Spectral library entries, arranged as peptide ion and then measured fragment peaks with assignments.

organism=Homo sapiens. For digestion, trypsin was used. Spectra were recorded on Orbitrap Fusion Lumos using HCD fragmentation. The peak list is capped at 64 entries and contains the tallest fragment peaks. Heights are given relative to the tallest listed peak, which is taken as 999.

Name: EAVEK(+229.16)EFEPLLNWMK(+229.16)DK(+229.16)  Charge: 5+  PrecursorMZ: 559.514
110.071 108
120.080 359 Imm-F
136.075 87
159.091 274 Imm-W
175.118 51
178.330 396
183.148 111 internal PL-CO
211.144 64 internal PL
230.170 484 cleaved tag
249.123 65 internal EF-CO
273.135 51
277.118 63 internal EF
304.690 56
344.244 52
345.246 75
359.213 62
376.276 364 y1
424.284 71
424.784 614 y3^2+
430.249 148
449.247 113 b6-H2O^2+
458.253 80 b6^2+
463.306 78
490.304 699 y4^2+
509.299 65
529.316 300
531.789 114 b7^2+
534.256 56
550.794 49
556.306 57
563.324 76
564.353 100
582.311 110
583.343 580 y5^2+
587.308 54 b8-H2O^2+
588.326 74
596.307 339 b8^2+
618.295 55
630.348 97
630.841 121
631.852 173 y6-NH3^2+
640.365 999 y6^2+
644.371 67
644.835 195 b9^2+
658.362 359
675.387 172 internal WMK(+229.16)
687.380 133
687.882 151
688.392 254 y7-NH3^2+
696.908 174 y7^2+
697.406 205 y7^2+ isotope
701.377 343 b10^2+
731.381 72
732.379 74
757.921 92 b11^2+
786.457 124 b5
790.440 53
814.938 73 b12^2+
822.475 53
825.476 58
897.480 54 b6-H2O
915.494 95 b6
1122.591 84
1191.603 63 b8
Conf.: 99%

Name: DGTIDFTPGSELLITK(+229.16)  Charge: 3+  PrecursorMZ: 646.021
110.071 21
120.081 67 Imm-F
136.076 35
155.081 27 internal PG
169.134 21
173.056 21 b2
178.324 41
187.144 28 internal TI-CO
199.071 19 internal SE-H2O
199.181 54 internal LL-CO
210.087 27
215.140 30 internal TI
217.082 25 internal SE
224.104 29 internal PGS-H2O
227.176 22 internal LL
228.098 78
230.170 160 cleaved tag
235.108 36
238.083 23
242.114 51 internal PGS
246.109 37 a3
256.093 111 b3-H2O
274.104 129 b3
325.152 30
330.167 32 internal TID
335.136 21
341.183 31
343.162 26 internal TPGS
353.146 73
364.152 22 internal DFT
369.178 59 b4-H2O
371.157 130 internal PGSE
376.277 449 y1
387.189 30 b4
388.186 19
433.298 20
454.194 22
456.245 43
459.313 20 y2-H2O
466.228 29
472.205 28
477.265 21
477.324 999 y2
484.239 88 internal PGSEL
487.309 23
567.275 22
569.328 33
572.398 29 y3-H2O
590.408 594 y3
593.865 20 y9^2+
594.369 26 y9^2+ isotope
597.324 70 internal PGSELL
619.236 27
703.491 215 y4
714.319 26
732.321 93 b7-H2O
750.330 55 b7
816.575 47 y5
847.387 19 b8
1102.464 34 b11-H2O
1103.465 35 b11-H2O isotope
1120.478 26 b11
1121.482 29 b11 isotope
1186.720 25 y9
Conf.: 99%